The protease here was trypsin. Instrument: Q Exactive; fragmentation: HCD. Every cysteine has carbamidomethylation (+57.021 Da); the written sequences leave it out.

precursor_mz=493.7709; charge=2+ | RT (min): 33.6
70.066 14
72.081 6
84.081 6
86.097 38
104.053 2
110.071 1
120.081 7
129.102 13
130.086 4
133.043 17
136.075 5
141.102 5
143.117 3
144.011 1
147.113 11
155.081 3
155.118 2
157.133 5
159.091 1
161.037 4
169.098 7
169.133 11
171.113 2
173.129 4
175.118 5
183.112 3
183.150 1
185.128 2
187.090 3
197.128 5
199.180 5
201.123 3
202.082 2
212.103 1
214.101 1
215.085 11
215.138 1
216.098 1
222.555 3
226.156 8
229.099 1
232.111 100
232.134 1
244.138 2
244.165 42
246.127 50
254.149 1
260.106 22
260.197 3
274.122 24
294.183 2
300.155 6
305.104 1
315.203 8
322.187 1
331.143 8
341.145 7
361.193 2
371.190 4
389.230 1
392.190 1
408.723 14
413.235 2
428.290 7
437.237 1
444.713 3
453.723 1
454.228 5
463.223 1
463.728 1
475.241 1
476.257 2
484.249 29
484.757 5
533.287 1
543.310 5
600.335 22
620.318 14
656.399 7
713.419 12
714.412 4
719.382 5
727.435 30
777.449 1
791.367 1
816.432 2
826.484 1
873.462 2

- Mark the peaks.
  - 147.113: y1
- 244.165: y2
- 315.203: y3
- 428.290: y4
- 543.310: y5
- 656.399: y6
- 727.435: y7
- 260.106: b2
- 331.143: b3
- 129.102: y1-H2O
- 130.086: y1-NH3
- 226.156: y2-H2O
- 133.043: a1
- 232.111: a2
- 141.102: AP-CO internal
- 143.117: VA-CO internal
- 157.133: AL-CO internal
- 169.098: AP internal
- 171.113: VA internal
- 185.128: AL internal
- 300.155: ALD internal
- 70.066: P immonium
- 72.081: V immonium
- 84.081: K-NH3 immonium
- 86.097: L/I immonium

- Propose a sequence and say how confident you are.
  CVALDLAPK
Probability correct: 0.99

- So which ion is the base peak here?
  The ion a2 accounts for m/z 232.111: the first 2 residues (CV), charge 1+, minus CO.

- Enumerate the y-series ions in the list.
  y1, y2, y3, y4, y5, y6 and y7.

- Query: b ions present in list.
  b2 and b3.

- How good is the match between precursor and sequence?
  Since the calculated m/z is 493.7706, the error works out to +0.6 ppm.